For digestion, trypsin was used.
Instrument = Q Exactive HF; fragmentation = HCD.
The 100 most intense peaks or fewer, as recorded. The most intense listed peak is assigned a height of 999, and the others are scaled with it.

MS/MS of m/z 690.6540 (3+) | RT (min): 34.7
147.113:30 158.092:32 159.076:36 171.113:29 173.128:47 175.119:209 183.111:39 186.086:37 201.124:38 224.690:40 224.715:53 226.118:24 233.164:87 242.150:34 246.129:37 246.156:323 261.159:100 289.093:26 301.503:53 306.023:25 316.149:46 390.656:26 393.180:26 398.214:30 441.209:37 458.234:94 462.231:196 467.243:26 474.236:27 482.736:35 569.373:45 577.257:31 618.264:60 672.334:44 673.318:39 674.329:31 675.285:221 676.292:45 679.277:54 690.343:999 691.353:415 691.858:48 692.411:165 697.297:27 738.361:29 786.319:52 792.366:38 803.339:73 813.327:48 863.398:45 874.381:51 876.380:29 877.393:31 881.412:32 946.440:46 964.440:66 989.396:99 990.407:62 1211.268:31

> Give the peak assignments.
y1-NH3 158.092, internal TV-CO 173.128, y1 175.119, internal TV-H2O 183.111, internal QG 186.086, internal TV 201.124, y2 246.156, internal TVD 316.149, b8 2+ 441.209, y4 458.234, b9-H2O 2+ 482.736, y5 618.264, y6 675.285, y6 isotope 676.292, b6-H2O 679.277, b6 697.297, y7-NH3 786.319, b7-H2O 792.366, y7 803.339, b8-H2O 863.398, y8 874.381, b8 881.412, b9-H2O 964.440, y9 989.396, y9 isotope 990.407

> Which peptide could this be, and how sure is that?
EPHTMTLATVDAQGC(+57.02)PDAR - confident

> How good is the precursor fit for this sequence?
A theoretical m/z of 690.6508 puts the error at +4.6 ppm.

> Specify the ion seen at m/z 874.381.
That's y8 at m/z 874.381, in other words the last 8 residues (AQGCPDAR), charge 1+.

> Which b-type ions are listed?
b6 and b8.

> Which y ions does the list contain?
y1, y2, y4, y5, y6, y7, y8 and y9.